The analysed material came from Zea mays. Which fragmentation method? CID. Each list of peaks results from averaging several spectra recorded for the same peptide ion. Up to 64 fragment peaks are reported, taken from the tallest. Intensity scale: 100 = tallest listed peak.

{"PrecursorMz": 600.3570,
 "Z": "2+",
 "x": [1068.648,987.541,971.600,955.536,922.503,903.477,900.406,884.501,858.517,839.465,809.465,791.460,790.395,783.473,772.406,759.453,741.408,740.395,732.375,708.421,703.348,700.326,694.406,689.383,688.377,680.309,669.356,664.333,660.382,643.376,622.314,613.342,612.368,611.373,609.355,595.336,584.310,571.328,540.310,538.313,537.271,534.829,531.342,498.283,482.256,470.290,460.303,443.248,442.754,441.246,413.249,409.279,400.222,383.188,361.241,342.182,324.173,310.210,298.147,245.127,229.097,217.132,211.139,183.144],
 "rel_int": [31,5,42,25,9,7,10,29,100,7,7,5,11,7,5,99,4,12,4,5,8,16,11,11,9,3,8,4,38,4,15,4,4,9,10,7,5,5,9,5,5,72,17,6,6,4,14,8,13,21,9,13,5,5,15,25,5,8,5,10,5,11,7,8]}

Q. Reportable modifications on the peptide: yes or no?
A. Nope.

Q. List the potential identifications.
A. MPIVVEAVTLK
Est. probability: 99%

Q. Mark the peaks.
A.
361.24  y3
460.30  y4
531.34  y5
660.38  y6
759.45  y7
858.52  y8
971.60  y9
1068.65  y10
534.83  y10²⁺
229.10  b2
342.18  b3
441.25  b4
540.31  b5
669.36  b6
740.40  b7
839.47  b8
324.17  b3-H2O
922.50  b9-H2O
413.25  a4
183.14  int. PI-CO
211.14  int. PI
310.21  int. PIV
409.28  int. PIVV
538.31  int. PIVVE
609.36  int. PIVVEA
741.41  b7 iso1

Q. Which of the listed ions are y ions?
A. y3, y4, y5, y6, y7, y8, y9 and y10.

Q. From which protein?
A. Cytochrome c oxidase subunit 2 (COX2, P00412), residues 235 to 245.

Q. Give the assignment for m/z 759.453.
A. The peak at m/z 759.453 belongs to y7, i.e. the last 7 residues (VEAVTLK), charge 1+.